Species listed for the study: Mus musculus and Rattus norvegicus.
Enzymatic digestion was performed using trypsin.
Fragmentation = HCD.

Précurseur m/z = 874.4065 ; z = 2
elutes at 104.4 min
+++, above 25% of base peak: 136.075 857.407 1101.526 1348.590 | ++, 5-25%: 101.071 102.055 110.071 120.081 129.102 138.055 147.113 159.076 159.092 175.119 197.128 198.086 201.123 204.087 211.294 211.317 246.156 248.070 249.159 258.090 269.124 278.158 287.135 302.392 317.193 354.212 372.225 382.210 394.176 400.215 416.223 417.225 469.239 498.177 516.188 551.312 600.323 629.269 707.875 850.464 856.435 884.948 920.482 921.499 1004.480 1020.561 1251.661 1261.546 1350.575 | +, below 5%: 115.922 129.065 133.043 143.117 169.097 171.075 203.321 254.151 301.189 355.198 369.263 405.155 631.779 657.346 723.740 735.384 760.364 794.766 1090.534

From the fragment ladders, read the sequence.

Charge 2+ and m/z 874.4065 put the neutral mass of the precursor at 1746.798 Da.

For the y series, read from the C-terminus and start from water plus a proton (19.018):
y1 175.119: +156.101 = R
y2 246.156: +71.037 = A
y3 317.193: +71.037 = A
y5 600.323: +283.130 = a gap consistent with P + W
y6 760.364: +160.041 = C(+57.02)
y7 857.407: +97.043 = P
y8 1004.480: +147.073 = F
y9 1101.526: +97.046 = P
y10 1261.546: +160.020 = C(+57.02)
y11 1348.590: +87.044 = S
The whole peptide (MH+) lies 399.22 above the last y ion, matching residues left unassigned

For the b series, read from the N-terminus and start from a proton (1.007):
b 129.065: +128.058 = a gap consistent with Q, or A + G
b 287.135: +158.070 = a gap consistent with A + S, or G + T
b 400.215: +113.080 = L/I

Reading, N- to C-terminus: {128.058}{158.070}LSC(cam)PFPC(cam){283.130}AAR (unresolved stretches are given as masses). Each L may be isoleucine.

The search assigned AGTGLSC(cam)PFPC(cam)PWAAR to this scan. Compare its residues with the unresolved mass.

The gap of 128.058 is AG, calculated 128.059.
The gap of 158.070 is TG, calculated 158.069.
The gap of 283.130 is PW, calculated 283.132.
Whole peptide: calculated 1746.797 Da, measured 1746.798.

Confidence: 0.99
Interpreted peaks: a2 = 101.071; immonium F = 120.081; b2 = 129.065; immonium C(cam) = 133.043; GT internal = 159.076; immonium W = 159.092; y1 = 175.119; LS internal = 201.123; y2 = 246.156; SC(cam) internal = 248.070; C(cam)P internal = 258.090; b4-H2O = 269.124; b4 = 287.135; y3 = 317.193; a5 = 372.225; b5-H2O = 382.210; b5 = 400.215; C(cam)PF internal = 405.155; b6-H2O = 469.239; y5 = 600.323; b7-H2O = 629.269; y6 = 760.364; y7 = 857.407; y8 = 1004.480; y9 = 1101.526; y10 = 1261.546; y11 = 1348.590